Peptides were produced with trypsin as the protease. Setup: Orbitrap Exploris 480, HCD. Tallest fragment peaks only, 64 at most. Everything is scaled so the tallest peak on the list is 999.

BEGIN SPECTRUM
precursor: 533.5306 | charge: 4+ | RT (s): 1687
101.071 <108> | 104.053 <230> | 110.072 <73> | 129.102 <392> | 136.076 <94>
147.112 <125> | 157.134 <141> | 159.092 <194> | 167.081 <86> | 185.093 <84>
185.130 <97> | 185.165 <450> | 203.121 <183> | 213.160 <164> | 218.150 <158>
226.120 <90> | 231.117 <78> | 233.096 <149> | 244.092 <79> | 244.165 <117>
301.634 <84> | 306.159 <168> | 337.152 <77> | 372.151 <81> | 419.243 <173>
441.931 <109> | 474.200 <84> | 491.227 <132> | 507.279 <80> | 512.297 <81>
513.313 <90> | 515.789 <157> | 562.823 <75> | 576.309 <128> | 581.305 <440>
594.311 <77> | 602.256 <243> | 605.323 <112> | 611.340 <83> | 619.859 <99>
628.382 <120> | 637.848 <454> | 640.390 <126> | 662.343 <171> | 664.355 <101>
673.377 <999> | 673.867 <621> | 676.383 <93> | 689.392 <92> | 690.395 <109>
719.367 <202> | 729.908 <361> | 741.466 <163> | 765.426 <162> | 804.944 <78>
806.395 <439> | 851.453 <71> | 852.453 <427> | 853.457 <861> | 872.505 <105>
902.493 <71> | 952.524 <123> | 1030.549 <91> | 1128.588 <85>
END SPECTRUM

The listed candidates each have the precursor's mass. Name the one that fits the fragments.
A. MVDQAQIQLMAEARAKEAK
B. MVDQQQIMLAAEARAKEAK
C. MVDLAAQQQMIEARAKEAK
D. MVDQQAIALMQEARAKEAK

Answer: D
Count the b and y ions that match: 8 for A, 8 for B, 6 for C and 14 for D.

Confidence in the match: 0.99
Annotated peaks:
ion	m/z
y1	147.112
y2	218.150
y8	902.493
y9	1030.549
y9(2+)	515.789
y10(2+)	581.305
y11(2+)	637.848
y12(2+)	673.377
y13(2+)	729.908
y14(2+)	765.426
b2	231.117
b4	474.200
b5	602.256
b18(3+)	662.343
y1-H2O	129.102
y9-NH3(2+)	507.279
y12-H2O(2+)	664.355
a2	203.121
int DQQ	372.151
imm Q	101.071
imm M	104.053